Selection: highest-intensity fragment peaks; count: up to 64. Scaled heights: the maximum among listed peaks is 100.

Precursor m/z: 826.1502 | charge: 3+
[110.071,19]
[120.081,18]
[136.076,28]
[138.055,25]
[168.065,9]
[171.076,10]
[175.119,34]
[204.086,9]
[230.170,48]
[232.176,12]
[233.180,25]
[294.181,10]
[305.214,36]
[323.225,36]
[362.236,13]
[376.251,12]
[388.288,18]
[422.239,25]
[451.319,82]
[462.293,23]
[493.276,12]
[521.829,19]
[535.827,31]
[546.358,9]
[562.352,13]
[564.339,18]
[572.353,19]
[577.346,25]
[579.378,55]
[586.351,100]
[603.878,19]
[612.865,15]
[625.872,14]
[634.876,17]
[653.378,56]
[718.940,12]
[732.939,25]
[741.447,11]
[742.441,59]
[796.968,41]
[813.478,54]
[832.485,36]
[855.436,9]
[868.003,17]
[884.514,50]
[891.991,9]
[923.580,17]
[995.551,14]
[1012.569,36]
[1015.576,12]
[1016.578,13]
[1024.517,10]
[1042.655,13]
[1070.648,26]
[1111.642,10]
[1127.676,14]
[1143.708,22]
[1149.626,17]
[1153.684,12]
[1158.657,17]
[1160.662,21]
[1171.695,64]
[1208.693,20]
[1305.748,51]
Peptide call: (+304.21)-GK(+304.21)EFTPPVQAAYQK(+304.21)
Est. probability: 0.99
PTMs: a TMTpro tag on the N-terminus, a TMTpro tag on K2 and a TMTpro tag on K14; Precursor mass error: -0.8 ppm; Intensity explained: 68%; Backbone bonds with an ion: 12 of 13; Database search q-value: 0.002; From protein: Hemoglobin subunit beta (HBB, P68871); Residues: 120-133; Residues whose order the peaks leave open: K2-E3
Fragment assignments:
120.081 imm F
136.076 imm Y
294.181 internal PPV
305.214 tag ion
362.236 b1
422.239 internal PPVQ
451.319 y1
462.293 b3 2+
493.276 internal PPVQA
535.827 b4 2+
562.352 y2-NH3
577.346 b5-H2O 2+
579.378 y2
586.351 b5 2+
625.872 b6-H2O 2+
634.876 b6 2+
653.378 y9 2+
732.939 b8 2+
742.441 y3
796.968 b9 2+
813.478 y4
832.485 b10 2+
868.003 b11 2+
884.514 y5
923.580 b3
995.551 y6-NH3
1012.569 y6
1042.655 a4
1070.648 b4
1111.642 y7
1153.684 b5-H2O
1171.695 b5
1208.693 y8
1305.748 y9

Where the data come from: The specimen is from Homo sapiens. The digestion used trypsin. Acquired on Orbitrap Exploris 480 with HCD.